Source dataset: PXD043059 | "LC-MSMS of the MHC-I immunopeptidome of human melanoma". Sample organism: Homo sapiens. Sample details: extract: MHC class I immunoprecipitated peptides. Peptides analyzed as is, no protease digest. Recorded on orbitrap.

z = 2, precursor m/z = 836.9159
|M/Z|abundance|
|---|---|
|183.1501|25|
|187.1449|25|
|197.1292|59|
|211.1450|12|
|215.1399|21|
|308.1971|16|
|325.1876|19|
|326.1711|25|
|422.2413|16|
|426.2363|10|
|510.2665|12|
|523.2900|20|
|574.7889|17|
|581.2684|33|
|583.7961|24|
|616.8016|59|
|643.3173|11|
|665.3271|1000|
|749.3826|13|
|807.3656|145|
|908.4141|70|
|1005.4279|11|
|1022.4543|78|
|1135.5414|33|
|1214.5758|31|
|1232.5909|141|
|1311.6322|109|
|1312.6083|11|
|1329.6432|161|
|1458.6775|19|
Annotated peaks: {"665.3271": "y11++", "1329.6432": "y11", "807.3656": "y6", "1232.5909": "y10", "1311.6322": "y11-H2O", "1022.4543": "y8", "908.4141": "y7", "616.8016": "y10++", "197.1292": "b2-H2O", "1135.5414": "y9", "581.2684": "y4", "1214.5758": "y10-H2O", "183.1501": "internal PL-CO", "326.1711": "b3-H2O", "187.1449": "a2", "215.1399": "b2", "523.2900": "internal PPLNT", "325.1876": "internal PLN", "1458.6775": "y12", "308.1971": "internal PPL", "422.2413": "internal PPLN", "211.1450": "internal PL", "1312.6083": "y11-NH3", "1005.4279": "y8-NH3", "426.2363": "internal PLNT"}
Hits:
1. LTEPPLNTPENREY - 99%
Modified residues: none
Calculated mass: 1671.8104 Da
Error: +4.1 ppm
Share of listed intensity explained: 97%
Protein match: Actin-related protein 3 (ACTR3, P61158)
Residues whose order the peaks leave open: L1-T2, P9-E10, N11-Y14